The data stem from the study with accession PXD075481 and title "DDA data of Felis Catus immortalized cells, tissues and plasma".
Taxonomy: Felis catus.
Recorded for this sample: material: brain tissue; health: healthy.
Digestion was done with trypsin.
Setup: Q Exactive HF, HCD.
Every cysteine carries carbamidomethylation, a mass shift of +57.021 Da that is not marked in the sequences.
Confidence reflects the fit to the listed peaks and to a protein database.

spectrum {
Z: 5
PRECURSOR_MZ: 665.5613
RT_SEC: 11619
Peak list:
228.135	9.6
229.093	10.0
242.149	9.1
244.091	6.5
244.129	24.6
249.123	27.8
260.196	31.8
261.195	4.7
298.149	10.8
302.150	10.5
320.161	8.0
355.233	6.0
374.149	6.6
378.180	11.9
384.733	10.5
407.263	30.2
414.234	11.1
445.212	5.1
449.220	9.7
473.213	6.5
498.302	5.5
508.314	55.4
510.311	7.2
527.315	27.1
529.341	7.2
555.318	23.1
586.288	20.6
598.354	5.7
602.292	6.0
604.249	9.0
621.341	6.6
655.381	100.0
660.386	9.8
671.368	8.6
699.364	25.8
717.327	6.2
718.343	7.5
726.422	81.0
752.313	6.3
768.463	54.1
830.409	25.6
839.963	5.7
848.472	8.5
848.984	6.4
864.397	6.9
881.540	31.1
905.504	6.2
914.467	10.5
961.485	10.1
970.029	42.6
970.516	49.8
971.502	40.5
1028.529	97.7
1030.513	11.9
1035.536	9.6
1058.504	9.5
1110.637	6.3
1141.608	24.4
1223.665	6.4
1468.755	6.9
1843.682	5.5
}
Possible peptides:
1. VADKIQLINNMLDKVNEMIIGGGMAFTFLK (very high)
Theoretical neutral mass: 3322.7491 Da | Bond coverage: 20 of 29 | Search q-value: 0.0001 | Source protein: Phosphoglycerate kinase (PGK1, A0ABI7VS88) | Species: Felis catus | Observed mass: 3322.770 Da | Order not fixed by the main ion series: V1-K4, M11-D13, K14-V15, G23-M24, A25-F26, L29-K30
Annotation:
int IN: 228.135
int NN: 229.093
int IQ: 242.149
int NE: 244.091
int DK: 244.129
int FT: 249.123
y2: 260.196
int AFT-18: 302.150
int AFT: 320.161
int IQL: 355.233
b7^2: 384.733
y3: 407.263
b4: 414.234
b9^2: 498.302
y4: 508.314
b5: 527.315
b10^2: 555.318
b6: 655.381
y6: 726.422
b7: 768.463
b15-17^2: 839.963
b15^2: 848.472
b8: 881.540
b16^2: 905.504
y8: 914.467
b17^2: 970.029
y9: 971.502
y10: 1028.529
b18^2: 1035.536
y11: 1141.608
b11-17: 1223.665
b13: 1468.755